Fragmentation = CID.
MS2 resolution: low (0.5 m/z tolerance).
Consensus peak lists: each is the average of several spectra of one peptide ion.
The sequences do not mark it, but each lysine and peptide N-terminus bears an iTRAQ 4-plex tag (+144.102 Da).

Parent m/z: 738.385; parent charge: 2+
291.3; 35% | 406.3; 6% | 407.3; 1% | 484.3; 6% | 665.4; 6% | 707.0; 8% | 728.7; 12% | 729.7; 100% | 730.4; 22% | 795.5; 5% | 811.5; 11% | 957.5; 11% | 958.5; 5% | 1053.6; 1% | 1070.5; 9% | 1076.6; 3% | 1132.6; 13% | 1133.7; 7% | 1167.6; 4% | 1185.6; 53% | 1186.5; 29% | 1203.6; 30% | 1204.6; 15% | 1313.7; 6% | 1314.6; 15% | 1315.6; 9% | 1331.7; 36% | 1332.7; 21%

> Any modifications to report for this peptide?
No, nothing to report.

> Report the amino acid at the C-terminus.
Lysine [K].

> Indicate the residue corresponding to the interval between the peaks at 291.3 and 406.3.
A gap of 115.0 fits aspartate (D), residue mass 115.0.

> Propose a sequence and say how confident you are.
QAGTYEYLDK
Probability correct: 99%

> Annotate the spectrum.
291.3: y1, 406.3: y2, 407.3: y2 M+1, 484.3: b4-H2O, 729.7: precursor-H2O²⁺, 811.5: y5, 957.5: b7, 958.5: b7 M+1, 1053.6: b8-NH3, 1070.5: b8, 1132.6: y8, 1133.7: y8 M+1, 1167.6: b9-H2O, 1185.6: b9, 1186.5: b9 M+1, 1203.6: y9, 1204.6: y9 M+1

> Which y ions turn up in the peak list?
y1, y2, y5, y8 and y9.

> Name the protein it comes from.
Glutamate-1-semialdehyde 2,1-aminomutase 1, chloroplastic (GSA1, P42799), residues 366 to 375.

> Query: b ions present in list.
b7, b8 and b9.

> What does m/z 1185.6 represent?
The ion b9 gives the peak at m/z 1185.6; it corresponds to the first 9 residues (QAGTYEYLD), charge 1+.